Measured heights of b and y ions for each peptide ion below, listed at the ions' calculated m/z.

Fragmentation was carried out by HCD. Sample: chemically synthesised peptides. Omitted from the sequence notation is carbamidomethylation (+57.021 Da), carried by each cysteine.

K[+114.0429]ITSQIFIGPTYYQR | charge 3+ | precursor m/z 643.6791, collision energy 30
175.119 | 5 <y1>; 303.178 | 3 <y2>; 336.687 | 2 <b5^2>; 356.229 | 3 <b2>; 393.229 | 4 <b6^2>; 414.206 | 24 <y6^2>
442.717 | 7 <y7^2>; 457.277 | 3 <b3>; 466.241 | 8 <y3>; 466.764 | 4 <b7^2>; 499.259 | 3 <y8^2>; 629.304 | 18 <y4>
672.367 | 35 <b5>; 730.352 | 15 <y5>; 785.452 | 60 <b6>; 827.405 | 60 <y6>; 884.426 | 100 <y7>; 932.520 | 35 <b7>
997.510 | 32 <y8>; 1045.604 | 4 <b8>; 1102.625 | 2 <b9>; 1144.579 | 9 <y9>

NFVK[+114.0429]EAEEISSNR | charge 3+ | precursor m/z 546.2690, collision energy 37
175.119 | 18 <y1>; 232.117 | 1 <y4^2>; 262.119 | 17 <b2>; 289.162 | 4 <y2>; 361.187 | 11 <b3>; 376.194 | 19 <y3>
463.226 | 100 <y4>; 576.310 | 44 <y5>; 638.810 | 3 <y10^2>; 688.344 | 5 <y11^2>; 705.353 | 27 <y6>; 803.405 | 2 <b6>
834.395 | 14 <y7>; 905.432 | 23 <y8>; 1034.475 | 21 <y9>

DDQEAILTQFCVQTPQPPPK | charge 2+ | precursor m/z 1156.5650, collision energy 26
341.218 | 15 <y3>; 359.120 | 4 <b3>; 438.271 | 100 <y4>; 488.162 | 11 <b4>; 559.199 | 74 <b5>; 663.382 | 59 <y6>
672.284 | 81 <b6>; 764.430 | 44 <y7>; 785.368 | 37 <b7>; 877.469 | 11 <y15^2>; 886.415 | 33 <b8>; 892.489 | 33 <y8>
991.557 | 22 <y9>; 1014.474 | 11 <b9>; 1151.588 | 37 <y10>; 1161.542 | 26 <b10>; 1298.656 | 59 <y11>; 1426.715 | 30 <y12>
1527.762 | 41 <y13>; 1640.846 | 26 <y14>

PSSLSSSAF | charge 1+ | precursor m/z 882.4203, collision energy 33
166.086 | 7 <y1>; 185.092 | 38 <b2>; 237.123 | 8 <y2>; 272.124 | 100 <b3>; 324.155 | 5 <y3>; 385.208 | 52 <b4>
472.240 | 39 <b5>; 498.219 | 5 <y5>; 559.272 | 12 <b6>; 646.304 | 10 <b7>; 717.341 | 15 <b8>

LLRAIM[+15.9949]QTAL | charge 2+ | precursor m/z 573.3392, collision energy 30
132.102 | 42 <y1>; 203.139 | 63 <y2>; 227.175 | 9 <b2>; 304.187 | 9 <y3>; 357.720 | 16 <b6^2>; 383.277 | 14 <b3>
421.749 | 37 <b7^2>; 432.245 | 7 <y4>; 454.314 | 12 <b4>; 472.273 | 100 <b8^2>; 507.792 | 37 <b9^2>; 516.797 | 5 <y9^2>
567.398 | 56 <b5>; 579.281 | 5 <y5>; 714.433 | 79 <b6>; 842.492 | 49 <b7>; 919.503 | 12 <y8>; 943.539 | 58 <b8>
1014.576 | 35 <b9>; 1032.587 | 7 <y9>

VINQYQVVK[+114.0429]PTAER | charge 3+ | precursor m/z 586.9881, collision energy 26
175.119 | 5 <y1>; 213.160 | 20 <b2>; 287.153 | 8 <y5^2>; 304.162 | 1 <y2>; 327.203 | 5 <b3>; 375.199 | 2 <y3>
408.222 | 20 <y6^2>; 455.261 | 3 <b4>; 457.756 | 10 <y7^2>; 476.246 | 4 <y4>; 507.291 | 4 <y8^2>; 571.320 | 3 <y9^2>
573.299 | 100 <y5>; 593.833 | 1 <b9^2>; 618.325 | 4 <b5>; 652.852 | 15 <y10^2>; 716.881 | 10 <y11^2>; 746.383 | 7 <b6>
773.902 | 57 <y12^2>; 815.437 | 26 <y6>; 830.444 | 13 <y13^2>; 845.452 | 9 <b7>; 914.505 | 21 <y7>; 944.520 | 5 <b8>
1013.574 | 10 <y8>; 1141.632 | 8 <y9>; 1304.696 | 5 <y10>

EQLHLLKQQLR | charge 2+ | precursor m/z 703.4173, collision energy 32
175.119 | 22 <y1>; 258.108 | 39 <b2>; 288.203 | 6 <y2>; 371.193 | 9 <b3>; 416.262 | 10 <y3>; 449.795 | 4 <y7^2>
508.251 | 36 <b4>; 518.325 | 69 <y8^2>; 544.320 | 28 <y4>; 574.867 | 33 <y9^2>; 621.336 | 23 <b5>; 638.896 | 9 <y10^2>
672.415 | 59 <y5>; 734.420 | 10 <b6>; 785.499 | 100 <y6>; 862.515 | 2 <b7>; 898.583 | 89 <y7>; 990.573 | 1 <b8>
1035.642 | 46 <y8>; 1148.726 | 16 <y9>; 1231.716 | 2 <b10>

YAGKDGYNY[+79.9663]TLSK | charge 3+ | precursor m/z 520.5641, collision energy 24
147.113 | 2 <y1>; 234.145 | 4 <y2>; 235.108 | 13 <b2>; 347.229 | 1 <y3>; 403.178 | 2 <y6^2>; 448.277 | 2 <y4>
634.782 | 2 <y10^2>; 663.292 | 100 <y11^2>; 691.306 | 5 <y5>; 698.811 | 83 <y12^2>; 755.336 | 1 <b7>; 805.349 | 4 <y6>
1025.434 | 2 <y8>; 1140.461 | 3 <y9>

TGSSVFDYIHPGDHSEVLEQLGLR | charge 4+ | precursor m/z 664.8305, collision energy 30
159.076 | 51 <b2>; 175.119 | 7 <y1>; 246.108 | 13 <b3>; 333.140 | 4 <b4>; 345.224 | 21 <y3>; 414.751 | 2 <y7^2>
432.209 | 4 <b5>; 458.309 | 17 <y4>; 562.957 | 1 <y15^3>; 586.367 | 31 <y5>; 655.006 | 9 <y17^3>; 693.348 | 6 <y18^3>
694.304 | 3 <b7>; 698.365 | 3 <y12^2>; 715.410 | 46 <y6>; 726.876 | 4 <y13^2>; 742.371 | 37 <y19^3>; 775.402 | 100 <y14^2>
804.405 | 11 <y21^3>; 828.494 | 41 <y7>; 833.415 | 12 <y22^3>; 843.932 | 41 <y15^2>; 852.422 | 6 <y23^3>; 857.368 | 3 <b8>
865.376 | 1 <b16^2>; 900.474 | 15 <y16^2>; 914.910 | 3 <b17^2>; 927.562 | 19 <y8>; 982.005 | 21 <y17^2>; 1039.519 | 32 <y18^2>
1056.605 | 9 <y9>; 1113.053 | 42 <y19^2>; 1143.637 | 9 <y10>; 1162.587 | 2 <y20^2>; 1280.696 | 4 <y11>; 1452.744 | 3 <y13>
1549.797 | 8 <y14>

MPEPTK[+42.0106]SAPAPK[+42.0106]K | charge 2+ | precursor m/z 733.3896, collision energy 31
147.113 | 10 <y1>; 229.101 | 17 <b2>; 317.218 | 10 <y2>; 327.203 | 1 <y6^2>; 358.143 | 56 <b3>; 407.194 | 2 <b7^2>
414.271 | 100 <y3>; 455.196 | 1 <b4>; 455.771 | 2 <y8^2>; 485.308 | 6 <y4>; 506.295 | 4 <y9^2>; 554.822 | 91 <y10^2>
556.244 | 2 <b5>; 582.361 | 55 <y5>; 619.343 | 3 <y11^2>; 653.398 | 17 <y6>; 667.869 | 38 <y12^2>; 726.349 | 7 <b6>
740.430 | 31 <y7>; 813.381 | 3 <b7>; 884.418 | 12 <b8>; 910.536 | 12 <y8>; 981.471 | 2 <b9>; 1011.583 | 10 <y9>
1052.508 | 16 <b10>; 1108.636 | 79 <y10>; 1237.679 | 16 <y11>; 1319.666 | 2 <b12>; 1334.731 | 8 <y12>

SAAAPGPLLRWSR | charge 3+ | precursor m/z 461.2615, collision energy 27
159.076 | 14 <b2>; 175.119 | 2 <y1>; 230.114 | 20 <b3>; 301.151 | 4 <b4>; 464.280 | 2 <y7^2>; 492.791 | 4 <y8^2>
541.317 | 100 <y9^2>; 576.835 | 23 <y10^2>; 612.354 | 59 <y11^2>; 647.873 | 2 <y12^2>

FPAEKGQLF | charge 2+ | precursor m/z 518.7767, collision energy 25
166.086 | 15 <y1>; 245.128 | 11 <b2>; 279.170 | 7 <y2>; 316.166 | 2 <b3>; 379.695 | 2 <b7^2>; 436.237 | 20 <b8^2>
445.243 | 100 <y8^2>; 573.303 | 1 <b5>; 592.345 | 3 <y5>; 721.388 | 6 <y6>; 758.383 | 9 <b7>; 792.425 | 34 <y7>
871.467 | 12 <b8>; 889.478 | 16 <y8>

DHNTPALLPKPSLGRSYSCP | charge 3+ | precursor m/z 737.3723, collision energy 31
116.071 | 20 <y1>; 253.093 | 86 <b2>; 276.101 | 7 <y2>; 367.136 | 26 <b3>; 468.184 | 36 <b4>; 480.251 | 4 <b9^2>
562.264 | 25 <y10^2>; 626.311 | 7 <y11^2>; 636.274 | 14 <b6>; 674.838 | 28 <y12^2>; 731.380 | 44 <y13^2>; 749.358 | 36 <b7>
787.922 | 4 <y14^2>; 823.440 | 5 <y15^2>; 826.351 | 6 <y7>; 862.442 | 49 <b8>; 871.967 | 57 <y16^2>; 922.490 | 22 <y17^2>
979.512 | 43 <y18^2>; 1026.467 | 15 <y9>; 1123.520 | 100 <y10>; 1348.668 | 22 <y12>